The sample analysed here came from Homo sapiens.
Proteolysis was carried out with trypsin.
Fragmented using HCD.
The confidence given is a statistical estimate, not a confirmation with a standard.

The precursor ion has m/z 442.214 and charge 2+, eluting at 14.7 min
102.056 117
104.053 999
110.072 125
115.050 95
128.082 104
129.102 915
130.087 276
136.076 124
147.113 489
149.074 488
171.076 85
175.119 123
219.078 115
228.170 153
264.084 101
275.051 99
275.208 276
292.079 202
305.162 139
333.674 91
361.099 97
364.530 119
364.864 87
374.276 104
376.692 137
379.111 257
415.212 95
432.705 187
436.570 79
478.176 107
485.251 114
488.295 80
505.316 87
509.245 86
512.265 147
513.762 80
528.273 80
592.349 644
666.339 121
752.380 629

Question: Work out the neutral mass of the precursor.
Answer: 882.413 Da. Working: subtract the proton mass 1.00728 from the m/z, then multiply by 2.

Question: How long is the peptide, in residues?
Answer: 7 residues in total.

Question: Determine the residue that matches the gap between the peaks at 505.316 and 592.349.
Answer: Delta = 87.033; match: serine (S) (residue mass 87.032).

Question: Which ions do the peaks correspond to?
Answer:
- y1 +K, 147.113
- y2 +K, 275.208
- y3 +V, 374.276
- y4 +M, 505.316
- y5 +S, 592.349
- y6 +C(+57.02), 752.380
- y6^2+, 376.692
- b2 +MC(+57.02), 292.079
- b3 +S, 379.111
- y1-H2O, 129.102
- y1-NH3, 130.087
- y4-NH3, 488.295
- b3-H2O, 361.099
- a2, 264.084
- internal SM, 219.078
- internal VK, 228.170
- internal C(+57.02)SMV, 478.176
- Imm-M, 104.053

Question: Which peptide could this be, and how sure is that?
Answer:
  MC(+57.02)SMVKK, probability 0.99

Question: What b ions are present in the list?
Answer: b2 and b3.

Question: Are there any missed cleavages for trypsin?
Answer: 1 found, after K6.

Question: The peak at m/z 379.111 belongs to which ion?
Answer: The peak at m/z 379.111 belongs to b3, i.e. the first 3 residues (MCS), charge 1+.